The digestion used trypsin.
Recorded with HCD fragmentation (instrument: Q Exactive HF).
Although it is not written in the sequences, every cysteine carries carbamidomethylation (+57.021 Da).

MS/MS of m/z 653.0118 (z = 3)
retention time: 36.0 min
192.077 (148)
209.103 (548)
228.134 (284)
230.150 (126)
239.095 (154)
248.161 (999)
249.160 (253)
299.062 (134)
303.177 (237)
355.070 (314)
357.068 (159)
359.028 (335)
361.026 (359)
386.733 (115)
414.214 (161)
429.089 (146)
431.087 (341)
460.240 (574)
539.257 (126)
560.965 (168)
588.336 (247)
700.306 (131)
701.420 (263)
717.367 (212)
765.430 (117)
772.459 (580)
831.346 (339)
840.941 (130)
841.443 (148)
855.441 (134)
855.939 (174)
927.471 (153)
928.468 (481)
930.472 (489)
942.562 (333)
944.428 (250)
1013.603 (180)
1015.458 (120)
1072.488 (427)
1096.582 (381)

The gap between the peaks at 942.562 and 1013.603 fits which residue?
Taking the difference yields 71.041, in agreement with alanine (A), residue mass 71.037.

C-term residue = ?
Residue: lysine (K).

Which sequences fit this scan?
- YIHDNGMLAGIAIKPDTK, high, 99%

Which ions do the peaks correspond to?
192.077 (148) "n/a"
209.103 (548) "n/a"
228.134 (284) "n/a"
230.150 (126) "y2-H2O"
239.095 (154) "n/a"
248.161 (999) "y2"
249.160 (253) "a2"
299.062 (134) "n/a"
303.177 (237) "n/a"
355.070 (314) "n/a"
357.068 (159) "n/a"
359.028 (335) "n/a"
361.026 (359) "n/a"
386.733 (115) "y7++"
414.214 (161) "b3"
429.089 (146) "n/a"
431.087 (341) "n/a"
460.240 (574) "y4"
539.257 (126) "n/a"
560.965 (168) "y16+++"
588.336 (247) "y5"
700.306 (131) "b6"
701.420 (263) "y6"
717.367 (212) "n/a"
765.430 (117) "n/a"
772.459 (580) "y7"
831.346 (339) "b7"
840.941 (130) "y16++"
841.443 (148) "y16++ 13C"
855.441 (134) "b16++"
855.939 (174) "b16++ 13C"
927.471 (153) "n/a"
928.468 (481) "n/a"
930.472 (489) "n/a"
942.562 (333) "y9"
944.428 (250) "b8"
1013.603 (180) "y10"
1015.458 (120) "b9"
1072.488 (427) "b10"
1096.582 (381) "n/a"